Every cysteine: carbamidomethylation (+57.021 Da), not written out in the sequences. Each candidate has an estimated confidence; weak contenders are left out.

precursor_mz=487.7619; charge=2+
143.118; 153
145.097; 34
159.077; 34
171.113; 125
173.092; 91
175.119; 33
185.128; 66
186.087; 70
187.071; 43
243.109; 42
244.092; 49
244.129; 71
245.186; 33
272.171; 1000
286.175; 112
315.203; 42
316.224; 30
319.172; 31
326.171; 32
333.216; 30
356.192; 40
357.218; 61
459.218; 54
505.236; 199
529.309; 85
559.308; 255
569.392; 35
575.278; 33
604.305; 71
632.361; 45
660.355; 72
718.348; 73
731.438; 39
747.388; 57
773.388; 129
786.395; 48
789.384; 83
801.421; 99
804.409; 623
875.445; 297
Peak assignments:
333.216,y3 +VSK
559.308,y5 +PE
660.355,y6 +T
747.388,y7 +S
804.409,y8 +G
875.445,y9 +A
171.113,b2 +VA
315.203,y3-H2O
786.395,y8-H2O
143.118,a2
326.171,int PEV
Peptide: VAGSTPEVSK - almost certain
Formula: C41H71N11O16 | Theoretical neutral mass: 973.5080 Da | Matched intensity: 38% | Bonds covered: 6 of 9 | Neutral mass: 973.509 Da

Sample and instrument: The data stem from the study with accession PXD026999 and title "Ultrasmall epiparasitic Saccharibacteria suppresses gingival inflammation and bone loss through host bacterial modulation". The sample was obtained from Schaalia odontolytica. The sample: material: cell wall; medium: brain heart infusion (BHI) broth; time: 24 h growth; extract: mutanolysin-released cell wall proteins. The enzyme used for digestion was trypsin. The instrument was Orbitrap Fusion.